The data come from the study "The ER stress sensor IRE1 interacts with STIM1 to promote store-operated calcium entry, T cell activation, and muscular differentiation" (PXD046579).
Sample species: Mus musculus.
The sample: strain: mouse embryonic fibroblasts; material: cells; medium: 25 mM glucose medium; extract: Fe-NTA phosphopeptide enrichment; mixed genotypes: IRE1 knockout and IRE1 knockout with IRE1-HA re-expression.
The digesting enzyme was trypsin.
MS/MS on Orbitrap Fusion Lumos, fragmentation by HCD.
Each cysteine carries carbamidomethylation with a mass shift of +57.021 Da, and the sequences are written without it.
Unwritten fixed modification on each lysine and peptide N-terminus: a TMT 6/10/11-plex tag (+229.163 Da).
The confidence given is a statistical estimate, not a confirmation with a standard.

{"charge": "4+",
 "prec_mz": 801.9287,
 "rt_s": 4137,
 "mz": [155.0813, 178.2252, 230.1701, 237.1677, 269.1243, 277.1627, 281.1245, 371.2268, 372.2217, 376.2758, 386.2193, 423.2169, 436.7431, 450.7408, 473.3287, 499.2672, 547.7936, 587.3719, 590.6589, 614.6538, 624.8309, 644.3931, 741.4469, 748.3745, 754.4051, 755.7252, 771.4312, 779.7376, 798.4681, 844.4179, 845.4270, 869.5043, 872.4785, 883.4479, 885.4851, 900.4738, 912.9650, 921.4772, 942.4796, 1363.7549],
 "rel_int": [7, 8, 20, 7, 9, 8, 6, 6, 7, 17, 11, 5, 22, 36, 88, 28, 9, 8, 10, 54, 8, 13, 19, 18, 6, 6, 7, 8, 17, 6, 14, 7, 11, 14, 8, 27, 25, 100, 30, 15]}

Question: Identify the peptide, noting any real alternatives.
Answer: QRQEEPPPGPQRPDPPASAAAGPGNPK
Conf.: confident, 99%

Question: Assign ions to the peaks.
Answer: 921.48 is b14++, 473.33 is y2, 614.65 is b14+++, 450.74 is b5++, 499.27 is b6++, 900.47 is b5, 912.97 is b14-NH3++, 230.17 is cleaved tag, 741.45 is y5, 798.47 is y6, 376.28 is y1, 1363.75 is y13, 883.45 is b5-NH3, 644.39 is y4, 386.22 is b4++, 872.48 is a5, 547.79 is b7++, 269.12 is internal PGN, 624.83 is b9++, 587.37 is y3, 869.50 is y7, 155.08 is internal PG, 237.17 is y2++, 771.43 is b4, 371.23 is y5++, 754.41 is b4-NH3, 755.73 is b19+++

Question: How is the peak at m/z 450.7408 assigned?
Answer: The peak at m/z 450.7408 is the ion b5++, which here means the first 5 residues (QRQEE), charge 2+.